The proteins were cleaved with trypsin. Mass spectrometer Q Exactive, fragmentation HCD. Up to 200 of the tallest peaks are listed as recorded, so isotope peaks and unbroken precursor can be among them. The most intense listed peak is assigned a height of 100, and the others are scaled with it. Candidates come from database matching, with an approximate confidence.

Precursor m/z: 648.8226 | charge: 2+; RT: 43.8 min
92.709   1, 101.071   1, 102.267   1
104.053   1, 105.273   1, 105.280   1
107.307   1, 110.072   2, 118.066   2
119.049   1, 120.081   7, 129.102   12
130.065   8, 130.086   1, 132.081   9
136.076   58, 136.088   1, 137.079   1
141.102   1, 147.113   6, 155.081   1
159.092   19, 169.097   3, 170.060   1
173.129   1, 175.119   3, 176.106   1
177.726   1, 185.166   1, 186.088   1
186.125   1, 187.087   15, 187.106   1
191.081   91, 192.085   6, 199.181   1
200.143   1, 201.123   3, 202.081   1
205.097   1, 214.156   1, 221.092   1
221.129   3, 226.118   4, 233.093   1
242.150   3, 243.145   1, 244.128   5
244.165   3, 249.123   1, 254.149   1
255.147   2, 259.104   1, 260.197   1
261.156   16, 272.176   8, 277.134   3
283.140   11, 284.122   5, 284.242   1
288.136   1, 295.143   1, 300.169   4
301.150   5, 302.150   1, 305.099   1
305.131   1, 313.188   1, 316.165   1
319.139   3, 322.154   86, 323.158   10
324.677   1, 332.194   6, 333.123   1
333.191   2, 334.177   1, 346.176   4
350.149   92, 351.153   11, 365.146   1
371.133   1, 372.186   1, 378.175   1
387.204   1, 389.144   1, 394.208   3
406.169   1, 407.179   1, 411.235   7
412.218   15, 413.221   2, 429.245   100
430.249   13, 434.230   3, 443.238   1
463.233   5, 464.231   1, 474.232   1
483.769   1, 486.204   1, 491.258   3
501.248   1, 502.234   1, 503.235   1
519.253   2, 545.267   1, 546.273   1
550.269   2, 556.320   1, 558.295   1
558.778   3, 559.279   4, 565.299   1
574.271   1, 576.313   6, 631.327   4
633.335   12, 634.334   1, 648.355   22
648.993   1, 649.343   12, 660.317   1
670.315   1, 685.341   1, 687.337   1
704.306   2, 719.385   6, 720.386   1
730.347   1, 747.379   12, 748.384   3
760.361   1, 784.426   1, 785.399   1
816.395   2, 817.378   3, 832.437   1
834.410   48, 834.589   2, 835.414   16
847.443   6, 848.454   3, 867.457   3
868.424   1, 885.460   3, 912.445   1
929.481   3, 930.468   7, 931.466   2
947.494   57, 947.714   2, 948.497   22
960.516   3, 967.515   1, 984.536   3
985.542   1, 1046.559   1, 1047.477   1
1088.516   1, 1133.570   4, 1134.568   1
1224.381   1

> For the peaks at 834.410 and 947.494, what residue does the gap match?
Taking the difference yields 113.084, in agreement with leucine or isoleucine (L/I), residue mass 113.084.

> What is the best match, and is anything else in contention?
1. YWLSNGFPANK (prob. 99%)

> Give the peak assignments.
120.08 imm(F); 129.10 y1-H2O+; 130.09 y1-NH3+; 136.08 imm(Y); 137.08 imm(Y) isotope; 141.10 int. PA-CO; 147.11 y1+; 159.09 imm(W); 169.10 int. PA; 173.13 int. LS-CO; 186.09 int. AN; 201.12 int. LS; 202.08 int. SN; 205.10 int. GF; 243.15 y2-H2O+; 244.13 y2-NH3+; 259.10 int. SNG; 261.16 y2+; 272.18 int. WL-CO; 283.14 int. PAN; 300.17 int. WL; 302.15 int. GFP; 316.17 int. FPA; 319.14 int. NGF; 322.15 a2+; 323.16 a2+ isotope; 332.19 y3+; 350.15 b2+; 351.15 b2+ isotope; 372.19 int. LSNG; 387.20 int. WLS; 406.17 int. SNGF; 411.24 y4-H2O+; 412.22 y4-NH3+; 413.22 y4-NH3+ isotope; 429.25 y4+; 430.25 y4+ isotope; 463.23 b3+; 501.25 int. WLSN; 550.27 b4+; 558.78 y10-NH3++; 559.28 y10-NH3++ isotope; 576.31 y5+; 633.34 y6+; 634.33 y6+ isotope; 704.31 b6-NH3+; 730.35 y7-NH3+; 747.38 y7+; 748.38 y7+ isotope; 816.40 y8-H2O+; 817.38 y8-NH3+; 834.41 y8+; 835.41 y8+ isotope; 929.48 y9-H2O+; 930.47 y9-NH3+; 931.47 y9-NH3+ isotope; 947.49 y9+; 948.50 y9+ isotope; 1133.57 y10+; 1134.57 y10+ isotope

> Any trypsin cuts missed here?
None present.

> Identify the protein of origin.
GH18 domain-containing protein (PSYICH_LOCUS14918, A0A9P0D5I4), residues 311 to 321.